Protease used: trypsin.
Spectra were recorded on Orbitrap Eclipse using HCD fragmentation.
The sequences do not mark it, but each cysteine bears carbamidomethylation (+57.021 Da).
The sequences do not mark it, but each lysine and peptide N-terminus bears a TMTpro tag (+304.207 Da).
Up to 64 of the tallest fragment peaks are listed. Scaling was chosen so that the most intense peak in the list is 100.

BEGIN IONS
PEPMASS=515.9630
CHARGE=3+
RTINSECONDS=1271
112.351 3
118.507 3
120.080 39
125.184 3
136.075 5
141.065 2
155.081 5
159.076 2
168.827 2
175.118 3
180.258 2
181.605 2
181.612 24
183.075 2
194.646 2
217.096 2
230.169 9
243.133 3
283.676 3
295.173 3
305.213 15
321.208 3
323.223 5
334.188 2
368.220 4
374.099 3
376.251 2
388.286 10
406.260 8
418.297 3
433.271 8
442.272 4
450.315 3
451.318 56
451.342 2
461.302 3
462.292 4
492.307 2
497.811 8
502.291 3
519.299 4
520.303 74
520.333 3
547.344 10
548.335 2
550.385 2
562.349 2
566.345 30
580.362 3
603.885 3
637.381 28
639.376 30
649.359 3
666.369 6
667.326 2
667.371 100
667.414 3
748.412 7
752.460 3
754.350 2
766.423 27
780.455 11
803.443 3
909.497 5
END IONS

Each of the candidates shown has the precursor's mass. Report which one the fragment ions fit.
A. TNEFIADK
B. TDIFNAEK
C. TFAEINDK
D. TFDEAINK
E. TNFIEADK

Choose E, TNFIEADK. Matches (b and y ions) = 8 for A, 3 for B, 4 for C, 2 for D and 10 for E.

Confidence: 99%
Ions assigned: 451.318 = y1; 566.345 = y2; 283.676 = y2++; 637.381 = y3; 766.423 = y4; 406.260 = b1; 520.303 = b2; 667.371 = b3; 780.455 = b4; 909.497 = b5; 548.335 = y2-H2O; 748.412 = y4-H2O; 502.291 = b2-H2O; 649.359 = b3-H2O; 492.307 = a2; 639.376 = a3; 752.460 = a4; 243.133 = int. IE; 120.080 = Imm-F; 305.213 = whole tag